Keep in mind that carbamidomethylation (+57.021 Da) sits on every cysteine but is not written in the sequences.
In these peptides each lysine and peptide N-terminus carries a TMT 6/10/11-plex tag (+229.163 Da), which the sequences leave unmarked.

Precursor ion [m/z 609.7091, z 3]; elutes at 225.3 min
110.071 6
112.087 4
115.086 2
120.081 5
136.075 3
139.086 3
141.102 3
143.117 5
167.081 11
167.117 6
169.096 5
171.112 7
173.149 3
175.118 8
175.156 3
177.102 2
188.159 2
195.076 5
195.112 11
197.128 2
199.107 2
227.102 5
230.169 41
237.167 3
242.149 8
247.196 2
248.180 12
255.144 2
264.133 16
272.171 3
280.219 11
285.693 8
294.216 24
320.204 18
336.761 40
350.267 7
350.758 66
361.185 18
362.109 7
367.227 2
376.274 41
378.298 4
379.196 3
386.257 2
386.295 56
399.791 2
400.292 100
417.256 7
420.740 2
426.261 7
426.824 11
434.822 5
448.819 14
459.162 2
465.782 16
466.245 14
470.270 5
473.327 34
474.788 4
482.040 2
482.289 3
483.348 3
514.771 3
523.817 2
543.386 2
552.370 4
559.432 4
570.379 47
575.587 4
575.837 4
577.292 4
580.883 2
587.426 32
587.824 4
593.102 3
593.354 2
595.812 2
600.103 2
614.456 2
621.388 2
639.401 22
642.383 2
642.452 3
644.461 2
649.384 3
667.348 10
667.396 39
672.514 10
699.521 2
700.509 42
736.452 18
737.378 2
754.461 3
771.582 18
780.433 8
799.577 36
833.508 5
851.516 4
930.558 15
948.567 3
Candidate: KLVPPPS[+79.9663]PPK
ID confidence: firm
Could also be: n/a
Elemental formula: C75[13C]12H147N15[15N]3O21P
Mass error: +0.8 ppm
Explained intensity: 61%
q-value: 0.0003
Species: Chlamydomonas reinhardtii
Observed mass: 1826.105 Da
Residues whose order the peaks leave open: none
Fragment matches:
376.274  y1
473.327  y2
237.167  y2(2+)
570.379  y3
285.693  y3(2+)
737.378  y4
466.245  y6(2+)
514.771  y7(2+)
587.426  b1
294.216  b1(2+)
700.509  b2
350.758  b2(2+)
799.577  b3
400.292  b3(2+)
448.819  b4(2+)
552.370  y3-H2O
639.401  y4-H3PO4
320.204  y4-H3PO4(2+)
736.452  y5-H3PO4
833.508  y6-H3PO4
417.256  y6-H3PO4(2+)
930.558  y7-H3PO4
465.782  y7-H3PO4(2+)
559.432  a1
672.514  a2
771.582  a3
167.117  internal-PP-CO
195.112  internal-PP
197.128  internal-VP
362.109  internal-PPS[+79.9663]
459.162  internal-PPPS[+79.9663]
230.169  intact tag

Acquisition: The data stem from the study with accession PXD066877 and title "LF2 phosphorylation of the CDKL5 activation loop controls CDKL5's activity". The sample comes from Chlamydomonas reinhardtii. Conditions of this sample: method: TMT 6-plex, Q Exactive Plus. Protein digestion was performed with trypsin. Which fragmentation method? HCD.